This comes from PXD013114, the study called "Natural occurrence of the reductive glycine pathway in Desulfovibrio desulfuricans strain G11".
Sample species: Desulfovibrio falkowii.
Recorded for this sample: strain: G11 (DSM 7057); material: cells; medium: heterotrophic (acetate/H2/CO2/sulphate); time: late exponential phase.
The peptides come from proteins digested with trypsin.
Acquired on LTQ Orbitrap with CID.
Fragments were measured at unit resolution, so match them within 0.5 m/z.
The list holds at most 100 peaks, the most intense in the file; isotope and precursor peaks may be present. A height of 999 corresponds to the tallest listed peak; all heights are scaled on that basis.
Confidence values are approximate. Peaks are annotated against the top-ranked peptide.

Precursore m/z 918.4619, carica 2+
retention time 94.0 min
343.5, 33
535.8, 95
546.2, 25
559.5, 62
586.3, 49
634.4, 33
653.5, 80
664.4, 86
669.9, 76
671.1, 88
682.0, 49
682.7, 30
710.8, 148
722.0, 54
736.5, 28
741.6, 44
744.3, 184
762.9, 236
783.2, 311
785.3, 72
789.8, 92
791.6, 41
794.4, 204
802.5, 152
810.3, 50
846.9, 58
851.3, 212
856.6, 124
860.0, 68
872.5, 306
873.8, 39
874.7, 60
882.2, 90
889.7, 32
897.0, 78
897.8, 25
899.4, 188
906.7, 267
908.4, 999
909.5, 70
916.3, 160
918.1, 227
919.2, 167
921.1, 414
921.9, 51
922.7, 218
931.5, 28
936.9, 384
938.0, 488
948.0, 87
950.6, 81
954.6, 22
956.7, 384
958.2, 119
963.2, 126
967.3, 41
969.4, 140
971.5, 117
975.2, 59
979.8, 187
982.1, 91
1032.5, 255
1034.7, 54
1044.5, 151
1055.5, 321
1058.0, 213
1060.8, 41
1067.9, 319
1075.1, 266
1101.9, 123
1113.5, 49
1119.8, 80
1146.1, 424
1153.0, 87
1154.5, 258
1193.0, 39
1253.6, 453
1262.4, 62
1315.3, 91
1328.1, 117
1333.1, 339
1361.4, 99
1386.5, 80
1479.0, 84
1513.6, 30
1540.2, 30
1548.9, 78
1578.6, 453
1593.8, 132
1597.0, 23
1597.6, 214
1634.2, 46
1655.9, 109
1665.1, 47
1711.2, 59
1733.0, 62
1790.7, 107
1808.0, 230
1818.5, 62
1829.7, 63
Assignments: 794.4 [y7], 851.3 [y8 +G], 908.4 [y9 +G], 1055.5 [y10 +F], 1154.5 [y11 +V], 1253.6 [y12 +V], 1578.6 [y15 +PDI], 789.8 [y15++], 664.4 [b6-H2O], 967.3 [b9-H2O], 1513.6 [b14-H2O]
Candidates, best first:
1. EQPDIVVFGGYQPTASK	high
Chemical formula: C83H126N20O27 | Precursor mass error: -0.5 ppm | Cleavages seen: 7 of 16 | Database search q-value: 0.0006 | Organism: Desulfovibrio falkowii | Measured neutral mass: 1834.909 Da